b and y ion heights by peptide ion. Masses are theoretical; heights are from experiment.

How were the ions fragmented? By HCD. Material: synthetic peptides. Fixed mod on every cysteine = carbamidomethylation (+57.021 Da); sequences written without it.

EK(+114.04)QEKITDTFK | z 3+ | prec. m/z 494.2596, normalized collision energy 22
147.113,21 <y(1)+>
294.181,5 <y(2)+>
306.155,5 <y(5)++>
362.697,19 <y(6)++>
372.188,9 <b(2)+>
379.196,8 <b(5)++>
395.229,47 <y(3)+>
426.745,39 <y(7)++>
435.738,17 <b(6)++>
486.261,8 <b(7)++>
491.266,12 <y(8)++>
500.246,6 <b(3)+>
510.256,22 <y(4)+>
543.775,22 <b(8)++>
555.295,31 <y(9)++>
611.304,100 <y(5)+>
629.289,5 <b(4)+>
667.833,6 <b(10)++>
676.364,15 <y(10)++>
724.388,48 <y(6)+>
757.384,12 <b(5)+>
852.483,3 <y(7)+>

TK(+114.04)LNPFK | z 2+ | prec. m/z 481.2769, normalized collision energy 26
147.113,28 <y(1)+>
286.164,1 <b(4)++>
294.181,9 <y(2)+>
334.690,3 <b(5)++>
344.193,26 <b(2)+>
391.234,57 <y(3)+>
430.753,16 <y(6)++>
457.277,14 <b(3)+>
505.277,25 <y(4)+>
571.320,35 <b(4)+>
618.361,100 <y(5)+>
668.373,7 <b(5)+>
815.441,13 <b(6)+>
860.499,10 <y(6)+>

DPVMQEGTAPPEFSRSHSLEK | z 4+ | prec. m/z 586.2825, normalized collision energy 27
147.113,2 <y(1)+>
213.087,4 <b(2)+>
276.155,1 <y(2)+>
312.155,8 <b(3)+>
439.558,2 <y(11)+++>
443.196,4 <b(4)+>
471.909,59 <y(12)+++>
472.251,45 <y(8)++>
495.588,1 <y(13)+++>
545.786,2 <y(9)++>
610.307,3 <y(10)++>
658.833,54 <y(11)++>
700.297,5 <b(6)+>
707.360,100 <y(12)++>
742.878,15 <y(13)++>
757.319,5 <b(7)+>
793.402,4 <y(14)++>
821.913,6 <y(15)++>
858.366,8 <b(8)+>
886.434,2 <y(16)++>
929.403,4 <b(9)+>

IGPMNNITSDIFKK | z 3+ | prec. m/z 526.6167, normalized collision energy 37
147.113,19 <y(1)+>
171.113,18 <b(2)+>
268.166,7 <b(3)+>
275.208,40 <y(2)+>
369.213,5 <y(6)++>
419.737,5 <y(7)++>
422.276,40 <y(3)+>
513.249,7 <b(5)+>
535.360,27 <y(4)+>
590.322,2 <y(10)++>
627.292,19 <b(6)+>
650.387,17 <y(5)+>
655.842,4 <y(11)++>
704.369,7 <y(12)++>
716.369,2 <b(13)++>
732.879,6 <y(13)++>
737.419,54 <y(6)+>
740.376,2 <b(7)+>
838.467,100 <y(7)+>
951.551,17 <y(8)+>
1043.483,1 <b(10)+>
1065.594,11 <y(9)+>
1179.637,15 <y(10)+>
1310.677,8 <y(11)+>

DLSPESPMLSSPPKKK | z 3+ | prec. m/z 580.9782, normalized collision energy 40
147.113,40 <y(1)+>
229.118,60 <b(2)+>
275.208,21 <y(2)+>
299.208,9 <y(5)++>
316.150,12 <b(3)+>
386.240,2 <y(7)++>
403.303,5 <y(3)+>
442.782,2 <y(8)++>
500.355,27 <y(4)+>
508.302,3 <y(9)++>
556.828,13 <y(10)++>
597.408,100 <y(5)+>
600.344,8 <y(11)++>
664.866,3 <y(12)++>
684.440,25 <y(6)+>
713.392,6 <y(13)++>
771.472,38 <y(7)+>
884.556,22 <y(8)+>
1015.597,9 <y(9)+>
1112.650,29 <y(10)+>
1199.682,12 <y(11)+>
1328.724,4 <y(12)+>

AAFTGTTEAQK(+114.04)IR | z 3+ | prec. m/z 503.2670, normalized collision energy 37
143.081,26 <b(2)+>
175.119,56 <y(1)+>
288.203,30 <y(2)+>
290.150,8 <b(3)+>
480.267,6 <y(7)++>
530.341,53 <y(3)+>
530.791,4 <y(8)++>
658.399,60 <y(4)+>
729.437,100 <y(5)+>
858.479,51 <y(6)+>
959.527,49 <y(7)+>
1060.575,10 <y(8)+>
1117.596,25 <y(9)+>
1218.644,5 <y(10)+>

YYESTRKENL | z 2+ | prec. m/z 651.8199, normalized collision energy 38
132.102,2 <y(1)+>
246.145,3 <y(2)+>
327.134,19 <b(2)+>
375.187,1 <y(3)+>
424.235,3 <y(7)++>
456.177,2 <b(3)+>
488.757,4 <y(8)++>
503.282,5 <y(4)+>
529.251,4 <b(8)++>
570.288,11 <y(9)++>
586.273,3 <b(9)++>
659.383,6 <y(5)+>
760.431,10 <y(6)+>
800.357,3 <b(6)+>
847.463,59 <y(7)+>
928.452,5 <b(7)+>
976.506,100 <y(8)+>
1057.495,3 <b(8)+>
1139.569,36 <y(9)+>
1171.538,2 <b(9)+>